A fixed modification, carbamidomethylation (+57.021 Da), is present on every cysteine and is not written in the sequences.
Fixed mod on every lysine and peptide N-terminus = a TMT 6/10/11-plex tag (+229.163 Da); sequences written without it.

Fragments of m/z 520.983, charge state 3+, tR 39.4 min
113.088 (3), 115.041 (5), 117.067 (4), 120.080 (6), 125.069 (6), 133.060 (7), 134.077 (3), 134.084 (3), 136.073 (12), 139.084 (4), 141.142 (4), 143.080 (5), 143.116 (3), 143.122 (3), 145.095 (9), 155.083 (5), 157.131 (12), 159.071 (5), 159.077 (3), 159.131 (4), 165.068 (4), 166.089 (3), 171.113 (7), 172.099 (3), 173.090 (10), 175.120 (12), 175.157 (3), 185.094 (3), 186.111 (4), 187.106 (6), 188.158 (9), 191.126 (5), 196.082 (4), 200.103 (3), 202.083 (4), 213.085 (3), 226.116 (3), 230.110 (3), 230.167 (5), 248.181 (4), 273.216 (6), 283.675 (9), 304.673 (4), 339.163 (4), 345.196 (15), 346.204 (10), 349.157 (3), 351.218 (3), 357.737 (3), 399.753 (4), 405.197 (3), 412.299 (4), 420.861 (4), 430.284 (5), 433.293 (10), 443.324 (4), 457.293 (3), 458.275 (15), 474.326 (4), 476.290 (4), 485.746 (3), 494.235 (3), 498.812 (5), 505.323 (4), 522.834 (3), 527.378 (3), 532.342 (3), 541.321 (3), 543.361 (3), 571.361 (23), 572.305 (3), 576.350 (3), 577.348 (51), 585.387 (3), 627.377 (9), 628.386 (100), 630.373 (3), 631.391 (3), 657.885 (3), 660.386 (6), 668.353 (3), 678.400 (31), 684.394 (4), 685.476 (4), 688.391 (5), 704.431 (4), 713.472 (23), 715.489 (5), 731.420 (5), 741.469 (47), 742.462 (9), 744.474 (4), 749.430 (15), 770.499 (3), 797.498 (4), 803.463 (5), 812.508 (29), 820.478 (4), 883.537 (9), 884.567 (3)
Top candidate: DLIGIAATGSGK, probability 99%
Monoisotopic mass: 1559.9289 Da; Share of listed intensity explained: 57%; Cleavages seen: 9 of 11; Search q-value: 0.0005; Neutral mass: 1559.927 Da
Annotated peaks:
628.386: b4
577.348: y4
741.469: b5
678.400: y5
812.508: b6
713.472: a5
571.361: b3
345.196: b1
749.430: y6
458.275: b2
433.293: y2
173.090: internal AT
145.095: internal AT-CO
883.537: b7
171.113: internal IG
660.386: y5-H2O
155.083: internal AT-H2O
230.167: whole tag
430.284: a2
731.420: y6-H2O
143.080: internal AA
820.478: y7
202.083: internal GSG
143.116: internal IG-CO
543.361: a3
159.077: internal TG

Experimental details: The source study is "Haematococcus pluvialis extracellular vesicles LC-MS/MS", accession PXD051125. The study profiles the proteins of extracellular vesicles isolated from the culture medium of the microalga Haematococcus pluvialis at three growth stages (green vegetative motile, green nonmotile, red nonmotile cyst), grown under high light and sodium acetate stress. Two biological replicates per stage were TMT-labelled, pooled, and fractionated by HPLC before LC-MS/MS. Digestion was done with trypsin.